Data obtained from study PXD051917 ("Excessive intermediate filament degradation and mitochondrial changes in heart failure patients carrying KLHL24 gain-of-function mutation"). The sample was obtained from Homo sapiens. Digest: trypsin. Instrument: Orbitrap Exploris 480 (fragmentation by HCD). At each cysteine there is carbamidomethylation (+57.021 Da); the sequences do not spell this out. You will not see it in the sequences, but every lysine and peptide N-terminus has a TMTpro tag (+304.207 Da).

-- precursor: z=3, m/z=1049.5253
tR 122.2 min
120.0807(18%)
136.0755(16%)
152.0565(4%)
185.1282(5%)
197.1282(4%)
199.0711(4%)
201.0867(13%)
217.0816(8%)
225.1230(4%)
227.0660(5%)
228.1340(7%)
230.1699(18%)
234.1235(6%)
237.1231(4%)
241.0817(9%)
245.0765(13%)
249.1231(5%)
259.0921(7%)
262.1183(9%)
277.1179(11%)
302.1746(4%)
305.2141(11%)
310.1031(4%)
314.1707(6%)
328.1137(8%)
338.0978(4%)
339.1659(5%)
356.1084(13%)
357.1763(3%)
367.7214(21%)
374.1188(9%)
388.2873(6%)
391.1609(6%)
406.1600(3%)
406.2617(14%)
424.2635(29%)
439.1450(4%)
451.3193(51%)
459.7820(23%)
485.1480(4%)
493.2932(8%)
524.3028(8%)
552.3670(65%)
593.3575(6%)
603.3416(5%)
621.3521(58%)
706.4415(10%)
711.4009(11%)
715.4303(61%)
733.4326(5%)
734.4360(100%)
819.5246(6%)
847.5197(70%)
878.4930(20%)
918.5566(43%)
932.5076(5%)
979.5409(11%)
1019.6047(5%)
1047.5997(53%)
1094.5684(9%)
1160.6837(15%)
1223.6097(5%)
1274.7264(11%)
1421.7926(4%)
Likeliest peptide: TSQLLAELNFEEDEEDTYYTK (99%)
Modified residues: only the fixed ones | Elemental formula: C127[13C]14H214N26[15N]4O50 | Theoretical neutral mass: 3145.5476 Da | Intensity explained: 83% | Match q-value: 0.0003 | Protein match: Regulator of nonsense transcripts 1 (UPF1, Q92900) | Taxon: Homo sapiens | Measured neutral mass: 3145.554 Da
Assigned peaks: imm(F) = 120.0807, imm(Y) = 136.0755, LA internal = 185.1282, DT-H2O internal = 199.0711, AE internal = 201.0867, DT internal = 217.0816, ED-H2O internal = 227.0660, LN internal = 228.1340, NF-CO internal = 234.1235, EE-H2O internal = 241.0817, ED internal = 245.0765, FE-CO internal = 249.1231, EE internal = 259.0921, NF internal = 262.1183, FE internal = 277.1179, tag ion = 305.2141, LAE internal = 314.1707, ELN-H2O internal = 339.1659, EED-H2O internal = 356.1084, ELN internal = 357.1763, EED internal = 374.1188, NFE internal = 391.1609, FEE internal = 406.1600, b_1 = 406.2617, y_1 = 451.3193, b_2 = 493.2932, y_2 = 552.3670, a_3 = 593.3575, b_3-H2O = 603.3416, b_3 = 621.3521, a_4 = 706.4415, y_3 = 715.4303, b_4 = 734.4360, a_5 = 819.5246, b_5 = 847.5197, y_4 = 878.4930, b_6 = 918.5566, y_5 = 979.5409, a_7 = 1019.6047, b_7 = 1047.5997, y_6 = 1094.5684, b_8 = 1160.6837, y_7 = 1223.6097, b_9 = 1274.7264, b_10 = 1421.7926